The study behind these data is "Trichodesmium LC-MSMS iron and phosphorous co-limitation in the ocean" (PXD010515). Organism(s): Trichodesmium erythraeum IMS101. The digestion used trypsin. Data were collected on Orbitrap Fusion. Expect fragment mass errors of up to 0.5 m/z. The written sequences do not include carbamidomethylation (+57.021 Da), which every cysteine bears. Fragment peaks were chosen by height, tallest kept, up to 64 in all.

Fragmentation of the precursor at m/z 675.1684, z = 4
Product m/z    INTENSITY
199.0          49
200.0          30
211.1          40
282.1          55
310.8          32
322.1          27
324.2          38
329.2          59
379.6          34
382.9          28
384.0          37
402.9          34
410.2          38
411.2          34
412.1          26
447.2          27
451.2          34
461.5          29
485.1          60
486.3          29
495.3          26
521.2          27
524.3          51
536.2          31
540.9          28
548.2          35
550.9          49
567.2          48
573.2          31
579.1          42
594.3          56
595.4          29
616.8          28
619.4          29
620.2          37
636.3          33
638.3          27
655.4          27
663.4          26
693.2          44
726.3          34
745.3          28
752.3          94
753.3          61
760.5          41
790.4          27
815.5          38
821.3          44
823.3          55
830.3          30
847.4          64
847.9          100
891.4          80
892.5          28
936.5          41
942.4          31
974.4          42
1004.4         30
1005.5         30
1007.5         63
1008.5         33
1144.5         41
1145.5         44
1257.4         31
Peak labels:
m/z 847.9: y17^2
m/z 752.3: y8
m/z 891.4: b9
m/z 1007.5: y11
m/z 485.1: y5
m/z 329.2: y3
m/z 594.3: b6
m/z 823.3: y9
m/z 936.5: y10
m/z 1144.5: y12
m/z 410.2: b4 or y4-H2O
m/z 1008.5: y11 isotope
m/z 1257.4: y25^2
m/z 1004.4: y20^2 or b10
m/z 595.4: b6 isotope
m/z 892.5: b9 isotope
m/z 655.4: y7
m/z 638.3: y7-NH3
m/z 495.3: a5 or y15^3
m/z 663.4: a7
First choice: LAKPLAPEALPLLLIHALAPGIGVPGR
ID confidence: 99%
Also possible: none
Modifications: none
Calculated mass: 2696.6469 Da
From protein: CobQ/CobB/MinD/ParA nucleotide binding domain-containing protein (Tery_0703, Q118D7)
Protein's organism: Trichodesmium erythraeum
Neutral mass: 2696.644 Da